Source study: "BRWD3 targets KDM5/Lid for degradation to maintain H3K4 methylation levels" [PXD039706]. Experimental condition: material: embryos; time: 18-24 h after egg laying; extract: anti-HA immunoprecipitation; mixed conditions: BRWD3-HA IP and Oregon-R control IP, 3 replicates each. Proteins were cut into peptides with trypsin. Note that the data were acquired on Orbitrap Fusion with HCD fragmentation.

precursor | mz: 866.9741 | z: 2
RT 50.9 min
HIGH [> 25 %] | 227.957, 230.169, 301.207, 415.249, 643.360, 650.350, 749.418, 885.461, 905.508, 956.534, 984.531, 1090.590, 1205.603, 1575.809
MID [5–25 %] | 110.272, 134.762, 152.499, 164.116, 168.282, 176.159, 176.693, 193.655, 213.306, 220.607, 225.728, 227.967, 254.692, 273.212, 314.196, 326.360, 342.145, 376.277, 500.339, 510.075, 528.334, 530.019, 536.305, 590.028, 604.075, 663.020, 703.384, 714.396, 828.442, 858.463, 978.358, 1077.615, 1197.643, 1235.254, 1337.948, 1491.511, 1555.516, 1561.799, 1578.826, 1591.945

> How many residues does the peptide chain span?
Length: 12 residues.

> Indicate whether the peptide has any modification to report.
Yes. Modification list: a TMT 6/10/11-plex tag on the N-terminus, carbamidomethylation on C11 and a TMT 6/10/11-plex tag on K12.

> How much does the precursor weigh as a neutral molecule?
The value is 1731.934 Da, the product of (m/z − 1.00728) and 2.

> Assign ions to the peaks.
m/z 376.277: y1 +K[TMT6plex]
m/z 536.305: y2 +C[Carbamidomethyl]
m/z 650.350: y3 +N
m/z 749.418: y4 +V
m/z 905.508: y6 +GV
m/z 1090.590: y8 +AN
m/z 1205.603: y9 +D
m/z 301.207: b1 +[TMT6plex]-A
m/z 415.249: b2 +N
m/z 528.334: b3 +I
m/z 643.360: b4 +D
m/z 714.396: b5 +A
m/z 828.442: b6 +N
m/z 885.461: b7 +G
m/z 984.531: b8 +V
m/z 1197.643: b10 +VN
m/z 273.212: a1
m/z 500.339: a3
m/z 956.534: a8
m/z 858.463: p-NH3 2+
m/z 230.169: tag ion

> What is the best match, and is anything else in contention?
[TMT6plex]-ANIDANGVVNC[Carbamidomethyl]K[TMT6plex] - 0.99

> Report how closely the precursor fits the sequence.
Compared with the calculated m/z (866.9745), the error amounts to -0.4 ppm.

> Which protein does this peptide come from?
ATP-dependent 6-phosphofructokinase (Pfk, P52034), residues 702 to 713 (other genes whose proteins hold it: 2).

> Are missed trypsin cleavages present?
None.

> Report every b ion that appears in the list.
b1, b2, b3, b4, b5, b6, b7, b8 and b10.